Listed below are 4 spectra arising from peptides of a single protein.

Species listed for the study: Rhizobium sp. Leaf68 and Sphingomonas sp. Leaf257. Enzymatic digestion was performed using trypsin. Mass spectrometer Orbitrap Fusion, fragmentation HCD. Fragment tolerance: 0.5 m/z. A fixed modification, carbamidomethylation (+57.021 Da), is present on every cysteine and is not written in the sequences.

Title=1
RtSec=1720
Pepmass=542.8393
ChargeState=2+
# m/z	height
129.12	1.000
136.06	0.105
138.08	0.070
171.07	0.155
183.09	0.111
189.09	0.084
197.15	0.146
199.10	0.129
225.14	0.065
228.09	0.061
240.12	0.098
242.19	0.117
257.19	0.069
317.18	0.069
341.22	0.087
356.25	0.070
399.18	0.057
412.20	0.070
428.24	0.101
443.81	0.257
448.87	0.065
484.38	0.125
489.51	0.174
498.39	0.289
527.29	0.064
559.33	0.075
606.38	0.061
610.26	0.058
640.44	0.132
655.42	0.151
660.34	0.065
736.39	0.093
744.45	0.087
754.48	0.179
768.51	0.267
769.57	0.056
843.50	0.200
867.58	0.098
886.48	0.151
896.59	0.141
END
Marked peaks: 189.09 y2, 317.18 y3, 744.45 y7, 843.50 y8, 242.19 b2, 341.22 b3, 412.20 b4, 640.44 b6, 768.51 b7, 896.59 b8, 448.87 b8 2+, 498.39 b9 2+, 171.07 y2-H2O, 428.24 y4-NH3, 527.29 y5-NH3, 655.42 y6-H2O, 225.14 b2-NH3, 769.57 b7 isotope
Peptide candidates:
#1 KIVAEVQKVA (prob. 99%)

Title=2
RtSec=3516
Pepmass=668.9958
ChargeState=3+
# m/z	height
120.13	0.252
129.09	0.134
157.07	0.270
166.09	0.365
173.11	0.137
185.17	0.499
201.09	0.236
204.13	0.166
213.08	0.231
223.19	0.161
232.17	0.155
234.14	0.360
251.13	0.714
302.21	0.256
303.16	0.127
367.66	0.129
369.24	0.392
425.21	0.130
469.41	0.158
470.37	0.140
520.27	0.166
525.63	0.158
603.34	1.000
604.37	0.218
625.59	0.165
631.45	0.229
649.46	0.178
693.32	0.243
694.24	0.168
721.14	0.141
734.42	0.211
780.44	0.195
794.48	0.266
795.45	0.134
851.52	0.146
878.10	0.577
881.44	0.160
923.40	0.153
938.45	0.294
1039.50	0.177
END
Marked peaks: 232.17 y2, 369.24 y3, 185.17 y3 2+, 603.34 y5, 302.21 y5 2+, 734.42 y6, 367.66 y6 2+, 881.44 y7, 938.45 y8, 1039.50 y9, 520.27 y9 2+, 878.10 y16 2+, 631.45 y17 3+, 251.13 b2, 794.48 b7, 157.07 y1-H2O, 223.19 a2, 120.13 Imm-F, 604.37 y5 isotope, 795.45 b7 isotope
Peptide candidates:
#1 IHSIDIDTATGFMPHHGR (prob. 99%)

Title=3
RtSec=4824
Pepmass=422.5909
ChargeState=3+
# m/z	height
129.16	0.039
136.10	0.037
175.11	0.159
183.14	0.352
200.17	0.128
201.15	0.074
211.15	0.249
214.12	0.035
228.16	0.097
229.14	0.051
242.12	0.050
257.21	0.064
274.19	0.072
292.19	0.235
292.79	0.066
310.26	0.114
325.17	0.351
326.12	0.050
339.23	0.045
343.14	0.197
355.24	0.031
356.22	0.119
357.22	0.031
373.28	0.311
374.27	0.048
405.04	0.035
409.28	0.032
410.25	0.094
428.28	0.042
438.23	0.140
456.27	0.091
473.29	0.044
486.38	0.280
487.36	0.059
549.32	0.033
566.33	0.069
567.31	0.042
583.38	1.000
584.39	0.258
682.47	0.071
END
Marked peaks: 175.11 y1, 274.19 y2, 373.28 y3, 486.38 y4, 583.38 y5, 292.19 y5 2+, 682.47 y6, 343.14 b3, 456.27 b4, 257.21 y2-NH3, 355.24 y3-H2O, 356.22 y3-NH3, 211.15 b2-H2O, 325.17 b3-H2O, 428.28 a4, 438.23 b4-H2O or b8-H2O 2+, 357.22 y3-NH3 isotope, 374.27 y3 isotope, 487.36 y4 isotope
Peptide candidates:
#1 EVNLQVPLVVR (prob. 99%)

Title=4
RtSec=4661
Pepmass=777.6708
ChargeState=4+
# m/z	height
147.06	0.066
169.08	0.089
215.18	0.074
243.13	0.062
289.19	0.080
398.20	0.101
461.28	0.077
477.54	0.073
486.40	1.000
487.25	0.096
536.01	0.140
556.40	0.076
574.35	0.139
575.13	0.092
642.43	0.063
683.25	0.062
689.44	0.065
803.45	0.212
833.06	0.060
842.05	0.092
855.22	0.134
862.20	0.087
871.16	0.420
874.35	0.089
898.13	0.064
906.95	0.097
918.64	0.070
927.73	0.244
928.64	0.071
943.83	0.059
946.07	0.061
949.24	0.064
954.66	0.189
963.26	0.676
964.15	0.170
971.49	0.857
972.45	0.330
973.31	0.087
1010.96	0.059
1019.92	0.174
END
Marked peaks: 147.06 y1, 289.19 y3, 461.28 y5, 574.35 y6, 689.44 y7, 803.45 y8, 874.35 y9, 971.49 y10, 486.40 y10 2+, 536.01 y11 2+, 243.13 b2, 871.16 b17 2+, 927.73 b18 2+, 963.26 b19 2+, 1019.92 b20 2+, 556.40 y6-H2O, 862.20 b17-H2O 2+, 918.64 b18-H2O 2+, 215.18 a2, 972.45 y10 isotope
Peptide candidates:
#1 LEGTNVEKGKEILANSGLAIVPANDLGDAAK (prob. 99%)

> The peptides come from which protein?
Succinate--CoA ligase [ADP-forming] subunit beta (sucC, A0A147IW44, Sphingomonas sanguinis).

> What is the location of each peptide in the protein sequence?
IHSIDIDTATGFMPHHGR (154-171), EVNLQVPLVVR (348-358), LEGTNVEKGKEILANSGLAIVPANDLGDAAK (359-389), KIVAEVQKVA (390-399).

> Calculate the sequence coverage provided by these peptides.
In residues: 70 of 399, or 18%.